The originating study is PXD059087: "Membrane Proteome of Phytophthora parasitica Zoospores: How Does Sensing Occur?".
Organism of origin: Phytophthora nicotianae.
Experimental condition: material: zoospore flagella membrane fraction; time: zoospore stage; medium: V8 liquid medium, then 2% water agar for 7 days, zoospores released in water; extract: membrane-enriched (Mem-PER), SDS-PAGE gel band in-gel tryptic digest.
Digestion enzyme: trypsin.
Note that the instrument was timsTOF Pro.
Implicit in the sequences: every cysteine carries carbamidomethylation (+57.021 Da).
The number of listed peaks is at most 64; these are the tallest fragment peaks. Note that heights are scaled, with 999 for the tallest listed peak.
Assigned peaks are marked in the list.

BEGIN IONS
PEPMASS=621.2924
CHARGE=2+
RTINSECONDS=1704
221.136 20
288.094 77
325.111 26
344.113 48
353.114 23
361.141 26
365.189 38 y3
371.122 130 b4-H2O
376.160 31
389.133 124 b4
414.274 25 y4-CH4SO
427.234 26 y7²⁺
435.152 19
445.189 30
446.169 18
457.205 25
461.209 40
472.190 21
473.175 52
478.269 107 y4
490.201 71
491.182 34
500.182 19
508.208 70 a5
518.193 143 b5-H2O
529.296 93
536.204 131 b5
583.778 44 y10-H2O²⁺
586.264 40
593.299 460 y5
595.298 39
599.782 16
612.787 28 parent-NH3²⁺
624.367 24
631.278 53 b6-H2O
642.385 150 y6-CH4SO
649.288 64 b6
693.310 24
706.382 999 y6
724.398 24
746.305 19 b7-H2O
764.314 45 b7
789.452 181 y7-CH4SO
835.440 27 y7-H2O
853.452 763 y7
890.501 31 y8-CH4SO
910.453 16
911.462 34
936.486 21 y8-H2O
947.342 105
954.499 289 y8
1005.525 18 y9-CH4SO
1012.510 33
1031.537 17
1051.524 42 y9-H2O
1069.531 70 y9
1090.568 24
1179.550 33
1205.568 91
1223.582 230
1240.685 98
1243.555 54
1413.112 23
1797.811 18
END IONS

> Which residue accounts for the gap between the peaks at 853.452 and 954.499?
It works out to 101.047, which fits threonine (T) (residue mass 101.048).

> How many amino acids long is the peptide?
Length: 11 residues.

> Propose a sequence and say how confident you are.
GDDTFLDIM[Oxidation]AK 0.99